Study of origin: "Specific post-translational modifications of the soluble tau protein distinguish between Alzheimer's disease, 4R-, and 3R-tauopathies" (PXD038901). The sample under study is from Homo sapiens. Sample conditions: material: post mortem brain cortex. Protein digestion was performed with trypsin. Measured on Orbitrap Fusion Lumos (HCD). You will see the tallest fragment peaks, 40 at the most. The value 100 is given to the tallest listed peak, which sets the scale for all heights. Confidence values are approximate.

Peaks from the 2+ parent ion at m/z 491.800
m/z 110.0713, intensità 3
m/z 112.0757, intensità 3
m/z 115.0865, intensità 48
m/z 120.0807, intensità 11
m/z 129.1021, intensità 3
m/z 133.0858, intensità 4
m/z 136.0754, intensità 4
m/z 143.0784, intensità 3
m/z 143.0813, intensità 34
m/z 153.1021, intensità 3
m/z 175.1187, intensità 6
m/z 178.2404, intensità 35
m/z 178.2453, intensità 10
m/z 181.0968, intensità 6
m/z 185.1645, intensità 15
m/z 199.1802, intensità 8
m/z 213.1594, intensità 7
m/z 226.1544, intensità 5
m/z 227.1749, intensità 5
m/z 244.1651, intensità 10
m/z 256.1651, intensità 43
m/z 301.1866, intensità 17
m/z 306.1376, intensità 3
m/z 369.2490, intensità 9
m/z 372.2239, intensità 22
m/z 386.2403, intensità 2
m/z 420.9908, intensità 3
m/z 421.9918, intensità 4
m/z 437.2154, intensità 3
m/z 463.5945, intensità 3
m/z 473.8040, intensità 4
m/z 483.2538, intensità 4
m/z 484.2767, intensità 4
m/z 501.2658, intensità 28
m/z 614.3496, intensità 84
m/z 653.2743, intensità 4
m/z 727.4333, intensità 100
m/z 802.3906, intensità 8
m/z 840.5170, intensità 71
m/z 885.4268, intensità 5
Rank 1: [Carbamyl]-VLLLEAGPK (more likely than not)
Precursor neutral mass: 981.585 Da
Ion assignments:
m/z 110.0713, intensità 3 unassigned
m/z 112.0757, intensità 3 unassigned
m/z 115.0865, intensità 48 a1
m/z 120.0807, intensità 11 unassigned
m/z 129.1021, intensità 3 y1-H2O
m/z 133.0858, intensità 4 unassigned
m/z 136.0754, intensità 4 unassigned
m/z 143.0784, intensità 3 unassigned
m/z 143.0813, intensità 34 b1
m/z 153.1021, intensità 3 unassigned
m/z 175.1187, intensità 6 unassigned
m/z 178.2404, intensità 35 unassigned
m/z 178.2453, intensità 10 unassigned
m/z 181.0968, intensità 6 unassigned
m/z 185.1645, intensità 15 unassigned
m/z 199.1802, intensità 8 internal LL-CO
m/z 213.1594, intensità 7 unassigned
m/z 226.1544, intensità 5 y2-H2O
m/z 227.1749, intensità 5 internal LL
m/z 244.1651, intensità 10 y2
m/z 256.1651, intensità 43 b2
m/z 301.1866, intensità 17 y3
m/z 306.1376, intensità 3 unassigned
m/z 369.2490, intensità 9 b3
m/z 372.2239, intensità 22 y4
m/z 386.2403, intensità 2 unassigned
m/z 420.9908, intensità 3 unassigned
m/z 421.9918, intensità 4 unassigned
m/z 437.2154, intensità 3 unassigned
m/z 463.5945, intensità 3 unassigned
m/z 473.8040, intensità 4 unassigned
m/z 483.2538, intensità 4 y5-H2O
m/z 484.2767, intensità 4 unassigned
m/z 501.2658, intensità 28 y5
m/z 614.3496, intensità 84 y6
m/z 653.2743, intensità 4 unassigned
m/z 727.4333, intensità 100 y7
m/z 802.3906, intensità 8 unassigned
m/z 840.5170, intensità 71 y8
m/z 885.4268, intensità 5 unassigned